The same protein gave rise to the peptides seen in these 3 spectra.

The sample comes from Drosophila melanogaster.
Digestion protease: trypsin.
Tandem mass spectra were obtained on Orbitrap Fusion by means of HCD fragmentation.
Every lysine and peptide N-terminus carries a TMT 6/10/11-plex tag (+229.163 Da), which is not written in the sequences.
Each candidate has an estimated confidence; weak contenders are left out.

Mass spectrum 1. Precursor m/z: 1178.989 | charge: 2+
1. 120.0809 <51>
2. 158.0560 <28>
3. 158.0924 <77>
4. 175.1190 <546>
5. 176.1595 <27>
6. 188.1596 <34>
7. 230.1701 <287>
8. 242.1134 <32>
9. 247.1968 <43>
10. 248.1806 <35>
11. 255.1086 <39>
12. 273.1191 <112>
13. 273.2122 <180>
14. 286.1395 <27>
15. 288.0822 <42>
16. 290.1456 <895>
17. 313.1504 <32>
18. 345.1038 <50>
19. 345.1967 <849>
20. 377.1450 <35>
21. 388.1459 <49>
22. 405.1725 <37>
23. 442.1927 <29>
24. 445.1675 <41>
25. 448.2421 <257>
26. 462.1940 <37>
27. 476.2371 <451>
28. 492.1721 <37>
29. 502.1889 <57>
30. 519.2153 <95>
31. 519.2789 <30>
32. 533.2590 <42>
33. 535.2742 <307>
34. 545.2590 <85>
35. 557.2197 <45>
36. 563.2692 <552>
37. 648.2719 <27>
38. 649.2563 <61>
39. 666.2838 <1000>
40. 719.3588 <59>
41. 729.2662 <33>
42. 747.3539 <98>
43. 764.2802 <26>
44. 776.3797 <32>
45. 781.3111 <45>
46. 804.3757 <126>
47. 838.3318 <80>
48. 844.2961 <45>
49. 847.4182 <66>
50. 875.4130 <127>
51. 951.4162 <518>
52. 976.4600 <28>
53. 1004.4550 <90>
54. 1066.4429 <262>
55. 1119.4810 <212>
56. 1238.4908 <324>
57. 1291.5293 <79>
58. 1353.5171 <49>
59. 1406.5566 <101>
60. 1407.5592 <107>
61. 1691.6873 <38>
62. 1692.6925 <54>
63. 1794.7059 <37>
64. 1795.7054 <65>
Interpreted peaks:
666.2838  y6
290.1456  y2
345.1967  b1
563.2692  b3
175.1190  y1
951.4162  y9
476.2371  b2
1238.4908  y12
535.2742  a3
230.1701  whole tag
1066.4429  y10
448.2421  a2
1119.4810  b9
875.4130  b7
804.3757  b6
273.1191  y2-17
1407.5592  b12+i
1406.5566  b12
747.3539  b5
519.2153  y5
1004.4550  b8
545.2590  b3-18
838.3318  y8
1291.5293  b11
158.0924  y1-17
847.4182  a7
1795.7054  y18+i
649.2563  y6-17
719.3588  a5
502.1889  y5-17
1692.6925  b15+i
120.0809  immonium F
345.1038  internal GGDD
1353.5171  y13
388.1459  y3-17
557.2197  internal PSGAED
781.3111  y7
288.0822  internal DGD
445.1675  y4-17
1691.6873  b15
405.1725  y3
1794.7059  y18
462.1940  y4
377.1450  internal GDFG
313.1504  internal PSGA
776.3797  a6
242.1134  internal PSG
442.1927  internal PSGAE
976.4600  a8
286.1395  internal DLG
648.2719  y6-18
764.2802  y7-17
Call: DMSPSGAEDGDDLGDFGGDDR, probability 99%

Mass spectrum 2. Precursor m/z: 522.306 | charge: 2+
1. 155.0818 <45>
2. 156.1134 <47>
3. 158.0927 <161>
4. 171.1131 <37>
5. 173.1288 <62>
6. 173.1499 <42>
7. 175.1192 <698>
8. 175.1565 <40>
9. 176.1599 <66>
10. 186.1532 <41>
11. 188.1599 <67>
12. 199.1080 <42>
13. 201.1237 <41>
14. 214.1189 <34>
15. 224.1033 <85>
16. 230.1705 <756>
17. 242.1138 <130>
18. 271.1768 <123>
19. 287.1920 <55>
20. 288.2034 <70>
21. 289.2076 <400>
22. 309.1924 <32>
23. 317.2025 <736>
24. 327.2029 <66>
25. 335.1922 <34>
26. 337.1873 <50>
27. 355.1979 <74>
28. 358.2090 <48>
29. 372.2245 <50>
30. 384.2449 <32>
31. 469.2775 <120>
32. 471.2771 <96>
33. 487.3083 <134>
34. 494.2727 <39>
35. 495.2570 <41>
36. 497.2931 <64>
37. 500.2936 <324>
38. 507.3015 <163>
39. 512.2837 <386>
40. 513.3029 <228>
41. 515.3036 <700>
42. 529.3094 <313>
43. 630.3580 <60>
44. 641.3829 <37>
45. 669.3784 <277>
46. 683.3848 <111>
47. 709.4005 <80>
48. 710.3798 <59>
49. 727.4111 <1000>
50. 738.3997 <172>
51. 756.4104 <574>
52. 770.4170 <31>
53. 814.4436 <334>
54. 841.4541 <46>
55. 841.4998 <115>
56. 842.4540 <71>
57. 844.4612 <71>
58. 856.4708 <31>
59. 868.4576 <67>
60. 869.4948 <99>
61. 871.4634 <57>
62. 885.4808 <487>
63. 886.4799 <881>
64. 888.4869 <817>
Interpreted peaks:
727.4111  y7
230.1705  whole tag
317.2025  b1
515.3036  b3
175.1192  y1
756.4104  b6
289.2076  a1
512.2837  y5-17
529.3094  y5
669.3784  b5
513.3029  precursor-18(2+)
738.3997  b6-18
158.0927  y1-17
487.3083  a3
242.1138  internal PGS
271.1768  y2-17
841.4998  a7
869.4948  b7
224.1033  internal PGS-18
709.4005  y7-18
355.1979  internal PGSL
288.2034  y2
497.2931  b3-18
173.1288  internal SL-28
630.3580  y6
710.3798  y7-17
358.2090  y3-17
155.0818  internal PG
199.1080  internal PT
201.1237  internal SL
641.3829  a5
171.1131  internal PT-28
Call: SPTPGSLR, probability 99%

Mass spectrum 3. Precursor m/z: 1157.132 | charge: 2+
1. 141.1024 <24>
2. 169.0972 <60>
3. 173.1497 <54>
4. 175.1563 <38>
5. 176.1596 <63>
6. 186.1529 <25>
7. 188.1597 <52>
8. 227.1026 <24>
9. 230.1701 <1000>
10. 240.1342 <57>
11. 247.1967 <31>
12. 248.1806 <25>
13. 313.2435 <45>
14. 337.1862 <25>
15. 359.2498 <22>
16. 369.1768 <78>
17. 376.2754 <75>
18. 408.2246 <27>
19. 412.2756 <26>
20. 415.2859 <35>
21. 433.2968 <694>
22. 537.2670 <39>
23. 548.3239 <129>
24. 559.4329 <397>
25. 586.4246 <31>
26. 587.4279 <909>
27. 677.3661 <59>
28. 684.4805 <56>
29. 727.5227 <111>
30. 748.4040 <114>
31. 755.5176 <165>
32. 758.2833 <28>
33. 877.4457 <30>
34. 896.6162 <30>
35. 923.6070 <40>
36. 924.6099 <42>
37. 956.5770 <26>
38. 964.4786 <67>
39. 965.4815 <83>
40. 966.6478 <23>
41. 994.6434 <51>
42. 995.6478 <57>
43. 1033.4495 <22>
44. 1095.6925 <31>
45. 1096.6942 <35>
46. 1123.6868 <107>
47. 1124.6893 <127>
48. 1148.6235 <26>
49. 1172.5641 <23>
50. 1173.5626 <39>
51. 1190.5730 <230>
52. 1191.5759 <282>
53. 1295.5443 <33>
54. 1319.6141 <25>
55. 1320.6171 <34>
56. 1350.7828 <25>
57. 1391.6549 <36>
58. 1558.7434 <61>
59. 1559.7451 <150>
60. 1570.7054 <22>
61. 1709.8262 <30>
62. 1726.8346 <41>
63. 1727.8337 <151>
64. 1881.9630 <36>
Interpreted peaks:
230.1701  whole tag
587.4279  b1
433.2968  y2
559.4329  a1
1191.5759  y9+i
1190.5730  y9
755.5176  b3
548.3239  y3
1124.6893  b7+i
748.4040  y5
727.5227  a3
1123.6868  b7
369.1768  internal PAAE
376.2754  y1
964.4786  y7
1558.7434  y13
169.0972  internal PA
677.3661  y4
240.1342  internal APA
995.6478  b6+i
684.4805  b2
994.6434  b6
924.6099  b5+i
1726.8346  y15
923.6070  b5
537.2670  internal PAPAAE
415.2859  y2-18
1096.6942  a7+i
1320.6171  y10+i
1095.6925  a7
877.4457  y6
408.2246  internal PAPAA
1148.6235  precursor-17(2+)
337.1862  internal PAPA
1319.6141  y10
227.1026  internal EP
141.1024  internal PA-28
1172.5641  y9-18
966.6478  a6
359.2498  y1-17
Call: KPAPAAEPESEAEDGK, probability 99%

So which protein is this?
Stretchin-Mlck, isoform R (Strn-Mlck, A1ZA73).